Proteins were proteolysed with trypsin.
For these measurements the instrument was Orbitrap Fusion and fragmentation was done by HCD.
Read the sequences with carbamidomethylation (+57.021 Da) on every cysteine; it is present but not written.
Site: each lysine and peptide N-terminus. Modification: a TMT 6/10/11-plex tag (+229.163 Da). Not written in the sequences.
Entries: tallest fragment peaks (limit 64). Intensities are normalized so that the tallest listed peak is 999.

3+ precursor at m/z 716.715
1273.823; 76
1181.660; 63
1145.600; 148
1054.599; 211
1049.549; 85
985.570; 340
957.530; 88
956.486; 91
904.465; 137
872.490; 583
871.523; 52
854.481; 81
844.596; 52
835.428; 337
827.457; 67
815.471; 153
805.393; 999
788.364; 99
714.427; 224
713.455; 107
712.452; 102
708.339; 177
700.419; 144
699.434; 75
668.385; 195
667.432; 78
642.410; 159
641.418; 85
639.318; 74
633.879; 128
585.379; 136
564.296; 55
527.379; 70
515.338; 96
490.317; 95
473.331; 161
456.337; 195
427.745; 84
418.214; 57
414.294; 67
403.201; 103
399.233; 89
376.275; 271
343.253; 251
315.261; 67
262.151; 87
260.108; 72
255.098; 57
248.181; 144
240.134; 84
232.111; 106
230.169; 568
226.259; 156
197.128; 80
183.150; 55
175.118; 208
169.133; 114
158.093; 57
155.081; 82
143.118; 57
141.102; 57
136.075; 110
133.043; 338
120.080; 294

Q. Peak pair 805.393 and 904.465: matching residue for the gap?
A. A difference of 99.072 is observed; it matches valine (V), residue mass 99.068.

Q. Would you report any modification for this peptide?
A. None.

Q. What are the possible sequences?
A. LLEETGICVVPGSGFGQR
Est. probability: 99%

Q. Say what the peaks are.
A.
ion	m/z
immonium F	120.080
immonium C(cam)	133.043
int PG	155.081
y1-17	158.093
int VP-28	169.133
y1	175.118
int VP	197.128
tag ion	230.169
int CV-28	232.111
int CV	260.108
a1	315.261
b1	343.253
y8(2+)	403.201
b2	456.337
b3	585.379
y7	708.339
b4	714.427
y8-17	788.364
y8	805.393
b5	815.471
b6-18	854.481
b6	872.490
y9	904.465
b7	985.570
b8	1145.600

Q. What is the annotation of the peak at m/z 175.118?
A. mz=175.118; ion=y1; description=the last residue (R), charge 1+

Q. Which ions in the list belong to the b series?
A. b1, b2, b3, b4, b5, b6, b7 and b8.

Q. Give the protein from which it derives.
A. Alanine aminotransferase 1 (GPT, P24298), residues 443 to 460 (not unique: other genes encoding it, 1).